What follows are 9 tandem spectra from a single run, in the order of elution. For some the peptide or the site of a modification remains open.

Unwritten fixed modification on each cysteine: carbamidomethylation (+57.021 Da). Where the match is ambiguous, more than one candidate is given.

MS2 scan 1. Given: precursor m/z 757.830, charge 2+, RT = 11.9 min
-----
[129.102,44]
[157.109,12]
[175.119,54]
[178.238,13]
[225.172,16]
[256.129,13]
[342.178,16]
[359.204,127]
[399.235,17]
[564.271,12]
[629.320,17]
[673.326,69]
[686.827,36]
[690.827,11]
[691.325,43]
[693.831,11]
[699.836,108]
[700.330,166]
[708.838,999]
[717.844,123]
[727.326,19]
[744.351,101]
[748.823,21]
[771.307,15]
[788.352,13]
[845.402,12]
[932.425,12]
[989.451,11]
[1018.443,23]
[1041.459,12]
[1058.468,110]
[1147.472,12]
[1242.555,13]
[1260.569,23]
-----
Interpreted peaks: 175.119 -> y1; 359.204 -> y3; 771.307 -> y7; 399.235 -> b3; 629.320 -> b5; 744.351 -> b6; 845.402 -> b7; 932.425 -> b8; 989.451 -> b9; 157.109 -> y1-H2O; 342.178 -> y3-NH3; 673.326 -> y7-H3PO4; 788.352 -> y8-H3PO4; 1018.443 -> y10-H3PO4; 1147.472 -> y11-H3PO4; 1260.569 -> y12-H3PO4; 727.326 -> b6-NH3; 1058.468 -> b10-H3PO4; 1242.555 -> b12-H3PO4; 708.838 -> parent-H3PO4 2+; 748.823 -> parent-H2O 2+
What it could be:
* RLETEDTSGS[Phospho]PSR (0.99)

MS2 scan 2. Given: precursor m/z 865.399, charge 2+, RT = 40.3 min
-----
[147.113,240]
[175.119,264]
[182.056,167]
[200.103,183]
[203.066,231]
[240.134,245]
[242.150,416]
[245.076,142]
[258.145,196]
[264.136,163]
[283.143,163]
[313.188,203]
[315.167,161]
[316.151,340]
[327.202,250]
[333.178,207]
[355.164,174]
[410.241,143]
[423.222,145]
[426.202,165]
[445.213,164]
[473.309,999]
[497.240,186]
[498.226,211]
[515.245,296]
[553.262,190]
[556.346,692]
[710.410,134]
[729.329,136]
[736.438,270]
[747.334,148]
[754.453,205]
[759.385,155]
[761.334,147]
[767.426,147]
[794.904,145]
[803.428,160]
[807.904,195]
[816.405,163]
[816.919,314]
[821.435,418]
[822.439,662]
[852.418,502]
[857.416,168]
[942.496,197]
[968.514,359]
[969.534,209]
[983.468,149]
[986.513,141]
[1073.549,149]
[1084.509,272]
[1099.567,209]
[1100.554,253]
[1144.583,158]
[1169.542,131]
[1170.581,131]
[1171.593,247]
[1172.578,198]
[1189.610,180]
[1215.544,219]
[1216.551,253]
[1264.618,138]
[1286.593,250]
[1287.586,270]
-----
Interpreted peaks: 147.113 -> y1; 473.309 -> y4; 852.418 -> y7; 983.468 -> y8; 1084.509 -> y9; 1215.544 -> y10; 1286.593 -> y11; 203.066 -> b2; 316.151 -> b3; 515.245 -> b5; 747.334 -> b7; 556.346 -> y5-H3PO4; 754.453 -> y7-H3PO4; 426.202 -> b4-H2O; 497.240 -> b5-H2O; 498.226 -> b5-NH3; 729.329 -> b7-H2O; 816.405 -> parent-H3PO4 2+; 313.188 -> int(LQA); 327.202 -> int(PTK); 1216.551 -> y10 M+1; 1287.586 -> y11 M+1
What it could be:
* SDLQAMTMPTT[Phospho]PTKK (0.95)

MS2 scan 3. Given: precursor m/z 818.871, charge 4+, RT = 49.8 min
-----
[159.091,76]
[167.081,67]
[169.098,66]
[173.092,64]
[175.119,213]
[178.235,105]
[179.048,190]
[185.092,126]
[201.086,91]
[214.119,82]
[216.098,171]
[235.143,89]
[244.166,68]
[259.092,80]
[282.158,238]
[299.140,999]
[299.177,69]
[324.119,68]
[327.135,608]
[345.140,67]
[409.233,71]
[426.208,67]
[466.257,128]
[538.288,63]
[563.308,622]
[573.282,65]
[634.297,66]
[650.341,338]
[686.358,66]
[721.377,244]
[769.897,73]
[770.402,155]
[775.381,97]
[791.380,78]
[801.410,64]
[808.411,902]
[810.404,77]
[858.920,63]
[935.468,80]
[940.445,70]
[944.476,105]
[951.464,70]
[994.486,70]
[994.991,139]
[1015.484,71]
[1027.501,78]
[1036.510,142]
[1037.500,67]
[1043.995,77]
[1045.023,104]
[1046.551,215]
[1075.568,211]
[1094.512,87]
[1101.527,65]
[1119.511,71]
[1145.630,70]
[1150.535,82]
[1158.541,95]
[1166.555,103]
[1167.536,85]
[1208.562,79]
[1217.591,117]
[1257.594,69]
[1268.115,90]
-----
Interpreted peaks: 175.119 -> y1; 409.233 -> y3; 466.257 -> y4; 563.308 -> y5; 282.158 -> y5 2+; 650.341 -> y6; 721.377 -> y7; 808.411 -> y8; 1075.568 -> y11; 538.288 -> y11 2+; 1158.541 -> y21 2+; 327.135 -> b2; 426.208 -> b3; 791.380 -> y8-NH3; 1045.023 -> y20-H3PO4 2+; 1166.555 -> y22-H3PO4 2+; 299.140 -> a2; 167.081 -> int(PS-H2O); 185.092 -> int(PS); 214.119 -> int(VN); 216.098 -> int(NT); 345.140 -> int(TNE); 573.282 -> int(TWER); 159.091 -> immonium W
What it could be:
* YYVNTTTNETTWERPSSS[Phospho]PGISASPGPHR (0.55)
* YYVNTTTNETTWERPS[Phospho]SSPGISASPGPHR (0.15)
* YYVNTTTNETTWERPSS[Phospho]SPGISASPGPHR (0.15)
* YYVNTTTNETT[Phospho]WERPSSSPGISASPGPHR (0.10)
Same sequence; the site is what is uncertain.

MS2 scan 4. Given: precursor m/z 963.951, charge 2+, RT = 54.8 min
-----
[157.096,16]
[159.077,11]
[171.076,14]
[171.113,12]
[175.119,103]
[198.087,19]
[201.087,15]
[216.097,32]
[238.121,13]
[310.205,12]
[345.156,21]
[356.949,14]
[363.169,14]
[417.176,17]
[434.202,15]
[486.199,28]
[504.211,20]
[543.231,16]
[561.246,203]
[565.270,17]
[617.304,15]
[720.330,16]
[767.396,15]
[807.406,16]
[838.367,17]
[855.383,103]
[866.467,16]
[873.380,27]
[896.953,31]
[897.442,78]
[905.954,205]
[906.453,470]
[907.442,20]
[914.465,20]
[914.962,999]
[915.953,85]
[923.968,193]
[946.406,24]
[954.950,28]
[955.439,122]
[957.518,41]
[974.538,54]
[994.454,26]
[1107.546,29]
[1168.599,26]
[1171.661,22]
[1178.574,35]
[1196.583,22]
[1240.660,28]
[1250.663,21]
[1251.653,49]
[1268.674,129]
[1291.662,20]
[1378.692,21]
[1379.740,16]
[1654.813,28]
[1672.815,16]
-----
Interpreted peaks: 175.119 -> y1; 561.246 -> y4; 216.097 -> b2; 363.169 -> b3; 434.202 -> b4; 974.538 -> b9; 543.231 -> y4-H2O; 855.383 -> y7-H3PO4; 807.406 -> y14-H3PO4 2+; 198.087 -> b2-H2O; 345.156 -> b3-H2O; 417.176 -> b4-NH3; 504.211 -> b5-NH3; 957.518 -> b9-NH3; 1268.674 -> b12-H3PO4; 1654.813 -> b15-H3PO4; 914.962 -> parent-H3PO4 2+; 954.950 -> parent-H2O 2+; 955.439 -> parent-NH3 2+; 159.077 -> int(AS)
What it could be:
* QSFASLALRPQS[Phospho]PCER (0.90)

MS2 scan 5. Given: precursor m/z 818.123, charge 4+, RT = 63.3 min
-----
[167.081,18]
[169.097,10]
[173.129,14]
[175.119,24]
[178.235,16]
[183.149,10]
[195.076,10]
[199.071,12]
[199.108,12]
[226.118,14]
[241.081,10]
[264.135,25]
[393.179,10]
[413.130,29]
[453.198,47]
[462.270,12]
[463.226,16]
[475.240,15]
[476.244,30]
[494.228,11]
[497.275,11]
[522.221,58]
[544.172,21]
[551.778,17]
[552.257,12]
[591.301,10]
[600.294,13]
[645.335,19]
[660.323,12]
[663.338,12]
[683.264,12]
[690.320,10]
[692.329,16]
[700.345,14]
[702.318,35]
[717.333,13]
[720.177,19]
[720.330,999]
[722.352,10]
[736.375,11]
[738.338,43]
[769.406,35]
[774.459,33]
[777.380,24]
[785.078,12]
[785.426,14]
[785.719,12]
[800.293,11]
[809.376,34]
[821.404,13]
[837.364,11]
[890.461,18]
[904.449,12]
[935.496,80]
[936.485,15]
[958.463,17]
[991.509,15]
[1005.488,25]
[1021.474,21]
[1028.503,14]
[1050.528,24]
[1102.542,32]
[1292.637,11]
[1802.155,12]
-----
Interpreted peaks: 175.119 -> y1; 463.226 -> y4; 663.338 -> y6; 821.404 -> y8; 1005.488 -> y10; 1102.542 -> y11; 551.778 -> y11 2+; 600.294 -> y12 2+; 904.449 -> y17 2+; 645.335 -> y6-H2O; 591.301 -> y12-H2O 2+
What it could be:
* AIQAGCSQEEDSVSLQSLS[Phospho]PPPSTGSLSNSR (0.40)
* AIQAGCSQEEDSVS[Phospho]LQSLSPPPSTGSLSNSR (0.15)
* AIQAGCSQEEDS[Phospho]VSLQSLSPPPSTGSLSNSR (0.15)
* AIQAGCSQEEDSVSLQS[Phospho]LSPPPSTGSLSNSR (0.15)
Same sequence; the site is what is uncertain.

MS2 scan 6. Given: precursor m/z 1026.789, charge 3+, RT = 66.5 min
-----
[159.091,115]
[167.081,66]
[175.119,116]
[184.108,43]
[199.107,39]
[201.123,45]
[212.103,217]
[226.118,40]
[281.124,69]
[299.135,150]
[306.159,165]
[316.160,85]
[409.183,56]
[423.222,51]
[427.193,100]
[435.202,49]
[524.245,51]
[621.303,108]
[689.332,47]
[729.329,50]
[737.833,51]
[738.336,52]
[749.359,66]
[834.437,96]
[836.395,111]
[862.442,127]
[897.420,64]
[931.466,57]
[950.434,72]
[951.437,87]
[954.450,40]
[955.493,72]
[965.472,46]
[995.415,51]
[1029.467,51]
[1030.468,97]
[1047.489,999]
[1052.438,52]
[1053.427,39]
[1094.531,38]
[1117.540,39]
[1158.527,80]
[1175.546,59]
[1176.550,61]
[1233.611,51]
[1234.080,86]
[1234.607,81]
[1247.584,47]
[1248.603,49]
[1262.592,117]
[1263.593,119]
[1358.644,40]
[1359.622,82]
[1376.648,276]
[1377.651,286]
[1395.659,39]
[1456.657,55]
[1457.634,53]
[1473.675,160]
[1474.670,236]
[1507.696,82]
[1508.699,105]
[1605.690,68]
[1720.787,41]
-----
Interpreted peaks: 175.119 -> y1; 306.159 -> y2; 435.202 -> y3; 621.303 -> y5; 749.359 -> y6; 836.395 -> y7; 950.434 -> y8; 1047.489 -> y9; 524.245 -> y9 2+; 1175.546 -> y10; 1262.592 -> y11; 1473.675 -> y13; 995.415 -> b8; 1359.622 -> b12; 737.833 -> b13 2+; 1605.690 -> b14; 1029.467 -> y9-H2O; 1030.468 -> y9-NH3; 1158.527 -> y10-NH3; 1456.657 -> y13-NH3; 1176.550 -> y21-NH3 2+; 897.420 -> b8-H3PO4; 954.450 -> b9-H3PO4; 1507.696 -> b14-H3PO4; 184.108 -> int(PN-CO); 212.103 -> int(PN); 226.118 -> int(QP); 281.124 -> int(PNS-H2O); 299.135 -> int(PNS); 423.222 -> int(PPID); 427.193 -> int(PNSQ); 159.091 -> immonium W; 738.336 -> b13 2+ M+1; 1263.593 -> y11 M+1; 1474.670 -> y13 M+1; 1508.699 -> b14-H3PO4 M+1
What it could be:
* TGTWS[Phospho]PERGPPIDMPNSQPNSQSVEMR (0.75)
* TGT[Phospho]WSPERGPPIDMPNSQPNSQSVEMR (0.15)
* T[Phospho]GTWSPERGPPIDMPNSQPNSQSVEMR (0.05)
Same sequence; the site is what is uncertain.

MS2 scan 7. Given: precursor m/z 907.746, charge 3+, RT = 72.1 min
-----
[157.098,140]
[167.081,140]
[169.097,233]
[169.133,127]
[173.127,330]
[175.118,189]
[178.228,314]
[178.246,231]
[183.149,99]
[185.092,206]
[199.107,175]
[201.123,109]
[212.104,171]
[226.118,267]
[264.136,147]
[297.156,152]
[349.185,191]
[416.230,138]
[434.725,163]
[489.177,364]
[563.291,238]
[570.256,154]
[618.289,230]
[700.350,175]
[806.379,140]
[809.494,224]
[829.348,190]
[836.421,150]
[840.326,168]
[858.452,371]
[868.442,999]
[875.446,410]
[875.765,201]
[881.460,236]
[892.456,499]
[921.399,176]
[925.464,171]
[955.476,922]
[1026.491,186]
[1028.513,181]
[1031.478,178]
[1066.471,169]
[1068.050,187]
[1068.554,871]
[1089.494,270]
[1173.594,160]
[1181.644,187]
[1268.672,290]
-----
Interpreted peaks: 175.118 -> y1; 416.230 -> y4; 563.291 -> y5; 700.350 -> y6; 868.442 -> y8; 434.725 -> y8 2+; 955.476 -> y9; 1068.554 -> y10; 1181.644 -> y11; 1268.672 -> y12; 892.456 -> y17 2+; 1028.513 -> y20 2+; 185.092 -> b2; 167.081 -> b2-H2O; 840.326 -> b9-H3PO4; 157.098 -> a2; 169.097 -> int(PA); 173.127 -> int(SI-CO); 199.107 -> int(PT); 201.123 -> int(SI)
What it could be:
* SPCGS[Phospho]PGQSPPTGYSILSPAHFSGPR (0.45)
* SPCGSPGQS[Phospho]PPTGYSILSPAHFSGPR (0.35)
* S[Phospho]PCGSPGQSPPTGYSILSPAHFSGPR (0.10)
Same sequence; the site is what is uncertain.

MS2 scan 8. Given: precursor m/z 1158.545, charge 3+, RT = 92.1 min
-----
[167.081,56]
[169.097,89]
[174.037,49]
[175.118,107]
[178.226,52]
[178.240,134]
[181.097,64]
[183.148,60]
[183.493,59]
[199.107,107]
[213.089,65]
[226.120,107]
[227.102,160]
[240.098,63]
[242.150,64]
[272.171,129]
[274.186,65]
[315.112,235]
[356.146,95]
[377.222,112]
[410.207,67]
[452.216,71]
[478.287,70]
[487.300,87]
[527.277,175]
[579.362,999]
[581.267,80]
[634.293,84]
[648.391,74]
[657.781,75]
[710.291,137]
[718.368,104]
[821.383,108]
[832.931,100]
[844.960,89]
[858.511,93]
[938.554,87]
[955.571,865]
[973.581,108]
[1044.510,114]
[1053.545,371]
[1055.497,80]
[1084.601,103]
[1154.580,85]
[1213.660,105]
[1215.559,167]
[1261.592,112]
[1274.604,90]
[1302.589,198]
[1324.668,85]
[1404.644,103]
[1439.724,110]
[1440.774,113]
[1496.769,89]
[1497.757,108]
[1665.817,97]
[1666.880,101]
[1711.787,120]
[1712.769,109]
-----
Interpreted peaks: 175.118 -> y1; 272.171 -> y2; 579.362 -> y5; 1053.545 -> y9; 527.277 -> y9 2+; 1665.817 -> y15; 315.112 -> b3; 1215.559 -> b10; 1302.589 -> b11; 1711.787 -> b16; 648.391 -> y6-H3PO4; 858.511 -> y8-H3PO4; 955.571 -> y9-H3PO4; 478.287 -> y9-H3PO4 2+; 1084.601 -> y10-H3PO4; 1213.660 -> y11-H3PO4; 1439.724 -> y13-H3PO4; 1496.769 -> y14-H3PO4; 832.931 -> y16-H3PO4 2+; 169.097 -> int(PA); 199.107 -> int(PE-CO); 226.120 -> int(GPA); 227.102 -> int(PE); 356.146 -> int(PEE); 410.207 -> int(PSGPA); 452.216 -> int(PAGPE)
What it could be:
* GPCMLCFIVHSPSGPAPAGPEEEPPLS[Phospho]PPLPR (0.90)

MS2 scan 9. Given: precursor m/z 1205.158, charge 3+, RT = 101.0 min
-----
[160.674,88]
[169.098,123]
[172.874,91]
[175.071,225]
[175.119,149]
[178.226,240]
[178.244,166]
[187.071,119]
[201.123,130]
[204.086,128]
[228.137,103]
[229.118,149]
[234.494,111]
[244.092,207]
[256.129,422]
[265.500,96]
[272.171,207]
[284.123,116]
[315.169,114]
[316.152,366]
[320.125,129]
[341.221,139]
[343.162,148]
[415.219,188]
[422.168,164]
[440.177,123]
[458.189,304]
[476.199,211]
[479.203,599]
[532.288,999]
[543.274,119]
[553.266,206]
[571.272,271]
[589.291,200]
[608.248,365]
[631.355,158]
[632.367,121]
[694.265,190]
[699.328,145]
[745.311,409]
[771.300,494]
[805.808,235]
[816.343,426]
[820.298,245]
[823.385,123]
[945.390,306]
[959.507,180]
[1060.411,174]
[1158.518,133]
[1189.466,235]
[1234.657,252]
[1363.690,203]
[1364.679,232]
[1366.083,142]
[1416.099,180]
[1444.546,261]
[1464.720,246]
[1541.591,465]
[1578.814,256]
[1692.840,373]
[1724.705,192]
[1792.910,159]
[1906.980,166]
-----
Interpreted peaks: 175.119 -> y1; 479.203 -> y4; 608.248 -> y5; 745.311 -> y6; 816.343 -> y7; 945.390 -> y8; 1060.411 -> y9; 1189.466 -> y10; 820.298 -> y14 2+; 175.071 -> b2; 476.199 -> b5; 589.291 -> b6; 694.265 -> y12-H3PO4 2+; 1444.546 -> y13-H3PO4; 1541.591 -> y14-H3PO4; 771.300 -> y14-H3PO4 2+; 256.129 -> b3-H2O; 343.162 -> b4-H2O; 458.189 -> b5-H2O; 571.272 -> b6-H2O; 187.071 -> int(EG); 201.123 -> int(SL); 229.118 -> int(DL); 315.169 -> int(NSL); 316.152 -> int(SDL); 415.219 -> int(VSDL)
What it could be:
* SSVSDLVNSLTSEMLMLS[Phospho]PGS[Phospho]EEDEAHEGCSR (0.70)
* SSVSDLVNS[Phospho]LTSEMLMLSPGS[Phospho]EEDEAHEGCSR (0.10)
* SSVSDLVNSLTS[Phospho]EMLMLSPGS[Phospho]EEDEAHEGCSR (0.05)
Same sequence; the site is what is uncertain.

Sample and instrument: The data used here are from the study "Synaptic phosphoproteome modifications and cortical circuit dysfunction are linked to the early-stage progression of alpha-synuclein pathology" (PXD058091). Biological source: Mus musculus. Sample conditions: strain: C57; material: sensorimotor cortex homogenate; treatment: monomeric alpha-synuclein (control); time: 3 months post-injection; extract: phosphopeptide enrichment (PolyMAC). Digested with trypsin. Data were collected with HCD fragmentation on Orbitrap Fusion Lumos.